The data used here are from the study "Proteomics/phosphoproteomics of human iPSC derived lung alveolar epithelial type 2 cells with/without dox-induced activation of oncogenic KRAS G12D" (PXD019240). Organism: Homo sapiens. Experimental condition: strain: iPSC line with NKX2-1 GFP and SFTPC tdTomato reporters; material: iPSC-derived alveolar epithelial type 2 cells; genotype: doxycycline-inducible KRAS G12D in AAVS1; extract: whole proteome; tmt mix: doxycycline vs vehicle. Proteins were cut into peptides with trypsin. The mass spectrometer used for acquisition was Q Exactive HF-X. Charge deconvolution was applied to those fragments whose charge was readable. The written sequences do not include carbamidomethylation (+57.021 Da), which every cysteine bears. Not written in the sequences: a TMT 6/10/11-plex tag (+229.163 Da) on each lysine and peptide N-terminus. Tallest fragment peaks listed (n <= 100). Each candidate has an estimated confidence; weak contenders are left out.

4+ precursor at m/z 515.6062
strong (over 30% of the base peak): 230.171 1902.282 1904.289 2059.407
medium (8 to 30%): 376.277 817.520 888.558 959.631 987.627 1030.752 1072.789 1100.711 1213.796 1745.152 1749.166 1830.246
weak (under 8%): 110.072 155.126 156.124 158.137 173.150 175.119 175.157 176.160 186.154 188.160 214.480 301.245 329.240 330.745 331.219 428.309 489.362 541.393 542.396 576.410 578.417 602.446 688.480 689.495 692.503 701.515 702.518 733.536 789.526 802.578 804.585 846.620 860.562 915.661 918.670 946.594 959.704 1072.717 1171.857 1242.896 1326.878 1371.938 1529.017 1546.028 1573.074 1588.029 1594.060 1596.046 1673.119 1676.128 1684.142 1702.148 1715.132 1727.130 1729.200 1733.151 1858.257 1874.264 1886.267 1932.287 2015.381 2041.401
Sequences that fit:
1) TKEAVLLLKK (confidence 99%)
Modified residues: only the fixed ones; Precursor error: +0.3 ppm; Share of listed intensity explained: 47%; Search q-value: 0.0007; Protein: Large ribosomal subunit protein uL4 (RPL4, P36578); Taxon: Homo sapiens; Measured neutral mass: 2058.396 Da
Peak assignments:
376.277 y1 +K
733.536 y2 +K
846.620 y3 +L
959.704 y4 +L
1072.789 y5 +L
1171.857 y6 +V
1242.896 y7 +A
1371.938 y8 +E
1729.200 y9 +K
331.219 b1 +T
688.480 b2 +K
817.520 b3 +E
888.558 b4 +A
987.627 b5 +V
1100.711 b6 +L
1213.796 b7 +L
1326.878 b8 +L
1684.142 b9 +K
789.526 a3
860.562 a4
959.631 a5
1072.717 a6
2059.407 precursor
230.171 whole tag